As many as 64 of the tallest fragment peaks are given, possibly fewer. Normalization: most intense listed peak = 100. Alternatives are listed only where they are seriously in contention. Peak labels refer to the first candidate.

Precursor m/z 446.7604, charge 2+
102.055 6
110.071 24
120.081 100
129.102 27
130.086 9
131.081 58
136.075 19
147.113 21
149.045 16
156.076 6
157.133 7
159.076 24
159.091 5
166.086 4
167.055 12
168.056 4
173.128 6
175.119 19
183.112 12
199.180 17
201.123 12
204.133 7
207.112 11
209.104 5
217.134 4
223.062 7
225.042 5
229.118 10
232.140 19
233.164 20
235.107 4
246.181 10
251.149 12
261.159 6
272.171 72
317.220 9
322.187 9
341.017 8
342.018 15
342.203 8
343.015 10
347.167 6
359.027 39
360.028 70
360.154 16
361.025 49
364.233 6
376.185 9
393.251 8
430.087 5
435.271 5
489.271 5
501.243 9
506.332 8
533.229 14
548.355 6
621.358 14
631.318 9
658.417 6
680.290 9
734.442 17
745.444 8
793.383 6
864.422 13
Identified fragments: 147.113 -> y1 +K, 204.133 -> y2 +G, 317.220 -> y3 +L, 658.417 -> y6 +LEV, 745.444 -> y7 +S, 235.107 -> b2 +FS, 129.102 -> y1-H2O, 130.086 -> y1-NH3, 207.112 -> a2, 102.055 -> Imm-E, 120.081 -> Imm-F
Top hit: FSLEVLGK (high, 98%)
Formula: C42H69N9O12
Error: -0.4 ppm
Explained intensity: 21%
Backbone bonds with an ion: 5 of 7
Precursor neutral mass: 891.506 Da
Probably co-isolated: IILHALFGEDGR (3+, m/z 447.58): 175.119 -> y1, 232.140 -> y2, 347.167 -> y3, 533.229 -> y5, 548.355 -> b5, 793.383 -> y7, 864.422 -> y8

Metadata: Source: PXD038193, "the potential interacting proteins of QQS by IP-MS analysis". Organism of origin: Arabidopsis thaliana. The sample: material: anthers; time: flower stage 12-15; genotype: wild type; extract: anti-FLAG immunoprecipitation. Proteins were cut into peptides with trypsin. The spectra come from LTQ, and fragmentation was by HCD.